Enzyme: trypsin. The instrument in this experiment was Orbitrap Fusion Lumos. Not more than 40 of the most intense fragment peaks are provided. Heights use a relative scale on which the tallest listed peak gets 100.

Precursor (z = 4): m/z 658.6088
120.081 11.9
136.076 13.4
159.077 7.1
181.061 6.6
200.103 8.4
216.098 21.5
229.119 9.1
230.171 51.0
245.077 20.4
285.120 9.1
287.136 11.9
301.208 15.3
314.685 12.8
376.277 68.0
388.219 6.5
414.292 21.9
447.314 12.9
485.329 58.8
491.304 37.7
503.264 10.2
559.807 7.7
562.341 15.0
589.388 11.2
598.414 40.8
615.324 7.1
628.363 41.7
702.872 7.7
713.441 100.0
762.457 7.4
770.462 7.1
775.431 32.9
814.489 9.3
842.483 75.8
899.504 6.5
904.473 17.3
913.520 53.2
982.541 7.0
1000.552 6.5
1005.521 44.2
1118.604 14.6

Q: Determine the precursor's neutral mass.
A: A neutral mass of 2630.406 Da follows from (m/z − 1.00728) × 4.

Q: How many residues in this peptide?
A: 20 residues in total.

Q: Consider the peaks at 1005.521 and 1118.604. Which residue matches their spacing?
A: The match is leucine or isoleucine (L/I): gap 113.083, residue mass 113.084.

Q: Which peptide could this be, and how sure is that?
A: (+229.16)-ALALDEAVSQSAQITEFHDK(+229.16)
Match confidence: 98%

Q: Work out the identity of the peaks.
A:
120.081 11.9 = F immonium
136.076 13.4 = ?
159.077 7.1 = internal SA
181.061 6.6 = ?
200.103 8.4 = internal AQ
216.098 21.5 = internal SQ
229.119 9.1 = internal LD
230.171 51.0 = whole tag
245.077 20.4 = internal DE
285.120 9.1 = ?
287.136 11.9 = internal QSA
301.208 15.3 = b1
314.685 12.8 = y3^2
376.277 68.0 = y1
388.219 6.5 = y4^2
414.292 21.9 = b2
447.314 12.9 = ?
485.329 58.8 = b3
491.304 37.7 = y2
503.264 10.2 = y6^2
559.807 7.7 = y7^2
562.341 15.0 = ?
589.388 11.2 = ?
598.414 40.8 = b4
615.324 7.1 = y8-NH3^2
628.363 41.7 = y3
702.872 7.7 = y10^2
713.441 100.0 = b5
762.457 7.4 = ?
770.462 7.1 = ?
775.431 32.9 = y4
814.489 9.3 = a6
842.483 75.8 = b6
899.504 6.5 = ?
904.473 17.3 = y5
913.520 53.2 = b7
982.541 7.0 = ?
1000.552 6.5 = ?
1005.521 44.2 = y6
1118.604 14.6 = y7
Probable co-eluting peptide: (+229.16)-IQIGEETVITVDAK(+229.16) (3+), giving y2 447.31, y3 562.34, y5 762.46, b5 770.46, b6 899.50, b7 1000.55